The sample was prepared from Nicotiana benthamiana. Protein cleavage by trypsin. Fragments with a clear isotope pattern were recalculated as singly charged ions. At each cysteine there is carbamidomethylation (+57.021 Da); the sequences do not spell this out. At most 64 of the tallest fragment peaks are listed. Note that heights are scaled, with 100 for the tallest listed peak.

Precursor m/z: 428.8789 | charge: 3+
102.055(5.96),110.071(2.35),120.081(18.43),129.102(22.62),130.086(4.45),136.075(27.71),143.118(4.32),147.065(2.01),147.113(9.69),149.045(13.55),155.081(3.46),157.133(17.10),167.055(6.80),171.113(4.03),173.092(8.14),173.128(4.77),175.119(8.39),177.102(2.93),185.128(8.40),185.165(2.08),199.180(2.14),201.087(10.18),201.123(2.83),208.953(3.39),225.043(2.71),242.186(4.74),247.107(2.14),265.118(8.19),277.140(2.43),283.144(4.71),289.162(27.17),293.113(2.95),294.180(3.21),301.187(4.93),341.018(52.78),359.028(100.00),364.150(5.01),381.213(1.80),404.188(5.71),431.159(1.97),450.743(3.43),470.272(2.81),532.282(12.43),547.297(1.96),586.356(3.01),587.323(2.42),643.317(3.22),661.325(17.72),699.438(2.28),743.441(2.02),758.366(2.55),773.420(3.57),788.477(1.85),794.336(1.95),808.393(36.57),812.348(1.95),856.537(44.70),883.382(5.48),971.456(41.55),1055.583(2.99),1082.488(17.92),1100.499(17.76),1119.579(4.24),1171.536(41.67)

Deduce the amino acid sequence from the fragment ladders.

Given a precursor m/z of 428.8789 and a charge of 3+, the neutral mass equals 1283.615 Da.

Reading the y ions from the C-terminus, with water plus a proton (19.018) as the start:
y1 175.119: +156.101 = R
y2 289.162: +114.043 = N
y3 404.188: +115.026 = D
y4 532.282: +128.094 = K
y5 661.325: +129.043 = E
y6 808.393: +147.068 = F
y7 971.456: +163.063 = Y
y8 1100.499: +129.043 = E
y9 1171.536: +71.037 = A
Gap between the last y ion and the whole peptide (MH+): 113.09 = L/I

Sequence matched: LAEYFEKDNR (theoretical mass 1283.615 Da). The mass differences alone cannot distinguish L from I.

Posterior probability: 99%
Peaks accounted for:
imm. E 102.06
imm. F 120.08
imm. Y 136.08
a(2) 157.13
internal-AE-CO 173.09
y(1) 175.12
b(2) 185.13
internal-AE 201.09
internal-EY-CO 265.12
y(2) 289.16
internal-EY 293.11
internal-AEY 364.15
y(3) 404.19
y(4) 532.28
y(5)-H2O 643.32
y(5) 661.33
y(6) 808.39
y(7) 971.46
y(8)-H2O 1082.49
y(8) 1100.50
y(9) 1171.54